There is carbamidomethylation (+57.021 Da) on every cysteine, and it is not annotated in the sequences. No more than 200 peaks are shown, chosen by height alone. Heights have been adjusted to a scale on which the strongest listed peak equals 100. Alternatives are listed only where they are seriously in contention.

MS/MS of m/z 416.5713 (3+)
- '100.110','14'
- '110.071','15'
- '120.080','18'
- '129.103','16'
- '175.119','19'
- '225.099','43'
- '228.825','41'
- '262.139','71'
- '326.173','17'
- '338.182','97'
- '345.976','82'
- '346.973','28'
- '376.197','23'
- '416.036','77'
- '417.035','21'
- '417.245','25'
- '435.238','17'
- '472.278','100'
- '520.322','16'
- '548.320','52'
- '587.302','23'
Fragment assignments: y2 at 262.139, y4 at 472.278, y5 at 587.302, b2 at 225.099, b3 at 338.182, b4 at 435.238, b5 at 548.320, y1-H2O at 129.103, a5 at 520.322, int IDP at 326.173, immonium H at 110.071
Match: SHLPLIDPLDK 99%
Mods: none | Chemical formula: C57H94N14O17 | Calculated mass: 1246.6921 Da | Explained intensity: 57% | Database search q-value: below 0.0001 | Source protein: Aminomethyltransferase (gcst-1, Q22968) | Protein positions: 330-340 | Organism: Caenorhabditis elegans | Order not fixed by the main ion series: S1-H2, P8-L9, D10-K11

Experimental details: This one is from Caenorhabditis elegans. Conditions of this sample: material: whole animals, neuronal proteins labelled by TurboID; genotype: pan-neuronal pkc-1(A160E) gain of function; pan-neuronal TurboID; time: young adult; extract: streptavidin-enriched proteins, total peptides. Enzyme used for proteolysis: trypsin. MS/MS on Q Exactive HF, fragmentation by HCD.